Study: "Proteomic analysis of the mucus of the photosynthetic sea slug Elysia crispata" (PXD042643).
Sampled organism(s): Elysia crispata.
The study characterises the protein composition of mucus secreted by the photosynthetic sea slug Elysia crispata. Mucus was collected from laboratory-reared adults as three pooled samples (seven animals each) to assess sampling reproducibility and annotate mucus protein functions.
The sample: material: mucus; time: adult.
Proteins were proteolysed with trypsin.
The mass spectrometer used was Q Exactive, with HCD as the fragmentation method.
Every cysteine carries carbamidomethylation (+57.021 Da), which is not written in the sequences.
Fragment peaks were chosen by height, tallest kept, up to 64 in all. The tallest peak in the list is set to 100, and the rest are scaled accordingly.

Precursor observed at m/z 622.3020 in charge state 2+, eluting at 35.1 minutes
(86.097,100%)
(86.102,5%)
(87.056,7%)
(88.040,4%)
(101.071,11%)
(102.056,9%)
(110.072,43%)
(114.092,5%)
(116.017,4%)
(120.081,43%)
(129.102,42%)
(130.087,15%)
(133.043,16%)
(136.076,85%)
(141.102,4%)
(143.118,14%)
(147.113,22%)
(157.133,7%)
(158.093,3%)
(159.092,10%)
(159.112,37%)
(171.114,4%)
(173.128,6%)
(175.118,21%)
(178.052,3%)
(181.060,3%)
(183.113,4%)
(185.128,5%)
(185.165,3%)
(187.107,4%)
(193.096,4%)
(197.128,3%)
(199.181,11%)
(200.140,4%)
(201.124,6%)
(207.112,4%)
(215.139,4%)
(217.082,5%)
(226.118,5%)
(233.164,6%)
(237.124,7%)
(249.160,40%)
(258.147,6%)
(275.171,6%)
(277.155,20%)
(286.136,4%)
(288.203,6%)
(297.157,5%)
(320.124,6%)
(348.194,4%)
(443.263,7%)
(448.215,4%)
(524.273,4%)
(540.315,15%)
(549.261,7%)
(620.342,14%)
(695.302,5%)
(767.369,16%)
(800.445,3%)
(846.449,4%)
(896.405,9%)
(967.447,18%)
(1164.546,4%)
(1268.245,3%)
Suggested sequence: YLAEFATGTDR, firm
Intensity explained: 49% | Bond coverage: 6 of 10 | Protein's organism: Elysia crispata
Peak labels:
(86.097,100%) = imm L/I
(86.102,5%) = none
(87.056,7%) = none
(88.040,4%) = imm D
(101.071,11%) = none
(102.056,9%) = imm E
(110.072,43%) = none
(114.092,5%) = none
(116.017,4%) = none
(120.081,43%) = imm F
(129.102,42%) = none
(130.087,15%) = none
(133.043,16%) = none
(136.076,85%) = imm Y
(141.102,4%) = none
(143.118,14%) = none
(147.113,22%) = none
(157.133,7%) = internal-LA-CO
(158.093,3%) = y1-NH3
(159.092,10%) = none
(159.112,37%) = none
(171.114,4%) = none
(173.128,6%) = none
(175.118,21%) = y1
(178.052,3%) = none
(181.060,3%) = none
(183.113,4%) = none
(185.128,5%) = internal-LA
(185.165,3%) = none
(187.107,4%) = none
(193.096,4%) = none
(197.128,3%) = none
(199.181,11%) = none
(200.140,4%) = none
(201.124,6%) = none
(207.112,4%) = none
(215.139,4%) = none
(217.082,5%) = internal-TD
(226.118,5%) = none
(233.164,6%) = none
(237.124,7%) = none
(249.160,40%) = a2
(258.147,6%) = none
(275.171,6%) = none
(277.155,20%) = b2
(286.136,4%) = none
(288.203,6%) = none
(297.157,5%) = none
(320.124,6%) = none
(348.194,4%) = b3
(443.263,7%) = none
(448.215,4%) = y4
(524.273,4%) = none
(540.315,15%) = none
(549.261,7%) = y5
(620.342,14%) = none
(695.302,5%) = none
(767.369,16%) = y7
(800.445,3%) = none
(846.449,4%) = none
(896.405,9%) = y8
(967.447,18%) = y9
(1164.546,4%) = none
(1268.245,3%) = none